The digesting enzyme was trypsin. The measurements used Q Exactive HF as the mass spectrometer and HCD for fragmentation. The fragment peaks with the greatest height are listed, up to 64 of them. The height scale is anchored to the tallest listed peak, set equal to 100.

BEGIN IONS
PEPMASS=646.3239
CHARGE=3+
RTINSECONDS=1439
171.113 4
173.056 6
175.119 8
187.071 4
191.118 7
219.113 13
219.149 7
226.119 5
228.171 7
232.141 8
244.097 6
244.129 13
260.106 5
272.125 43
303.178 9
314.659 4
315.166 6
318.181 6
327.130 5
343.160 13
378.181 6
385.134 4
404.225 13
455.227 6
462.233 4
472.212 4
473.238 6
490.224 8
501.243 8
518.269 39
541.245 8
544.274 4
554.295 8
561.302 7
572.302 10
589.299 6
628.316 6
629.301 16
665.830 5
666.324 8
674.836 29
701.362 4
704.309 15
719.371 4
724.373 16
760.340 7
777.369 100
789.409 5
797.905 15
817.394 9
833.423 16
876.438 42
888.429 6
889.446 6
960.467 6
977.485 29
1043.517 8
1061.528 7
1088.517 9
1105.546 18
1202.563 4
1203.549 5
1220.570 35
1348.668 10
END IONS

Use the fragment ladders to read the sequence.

The neutral mass of the precursor (m/z 646.3239, 3+) is 1935.950 Da.

y ladder, starting at 19.018 for water plus a proton, read from the C-terminus:
y1 175.119: +156.101 = R
y2 232.141: +57.022 = G
y3 303.178: +71.037 = A
y4 404.225: +101.047 = T
y5 518.269: +114.044 = N
y7 777.369: +259.100 = tentatively C(+57.02) + V, or M + Q, order unknown
y8 876.438: +99.069 = V
y9 977.485: +101.047 = T
y10 1105.546: +128.061 = Q
y11 1220.570: +115.024 = D
y12 1348.668: +128.098 = K
MH+ exceeds the last y ion by 588.29, corresponding to residues left unassigned

From the N-terminus, the b series, with one proton (1.007) as its origin:
b2 173.056: +172.049 = tentatively D + G, order unknown
b3 272.125: +99.069 = V
b4 343.160: +71.035 = A
b6 589.299: +246.139 = tentatively F + V, order unknown
b ion 1061.528: +472.229 = residues left unassigned

Combined: <172.049>VA<246.139>KDQTV<259.100>NTAGR. These steps give only the mass of each gap.

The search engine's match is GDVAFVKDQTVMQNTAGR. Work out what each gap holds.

172.049 Da is GD, whose residues add up to 172.048.
246.139 Da is FV, whose residues add up to 246.137.
259.100 Da is MQ, whose residues add up to 259.099.
Its calculated mass is 1935.947 Da, and the precursor gives 1935.950.

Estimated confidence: confident
Explained peaks: internal-VA 171.113 | b2 173.056 | y1 175.119 | internal-AF-CO 191.118 | internal-AF 219.113 | internal-VK 228.171 | y2 232.141 | a3 244.129 | internal-MQ 260.106 | b3 272.125 | y3 303.178 | y6-H2O++ 314.659 | a4 315.166 | internal-VAF 318.181 | b4 343.160 | y4 404.225 | internal-KDQT 473.238 | y5-NH3 501.243 | y5 518.269 | y10-H2O++ 544.274 | a6 561.302 | b6 589.299 | y6-H2O 628.316 | y6-NH3 629.301 | y12-H2O++ 665.830 | y12-NH3++ 666.324 | y12++ 674.836 | y13++ 724.373 | y7-NH3 760.340 | y7 777.369 | y14++ 797.905 | y15++ 833.423 | y8 876.438 | y9 977.485 | b10-H2O 1043.517 | b10 1061.528 | y10-NH3 1088.517 | y10 1105.546 | y11-H2O 1202.563 | y11-NH3 1203.549 | y11 1220.570 | y12 1348.668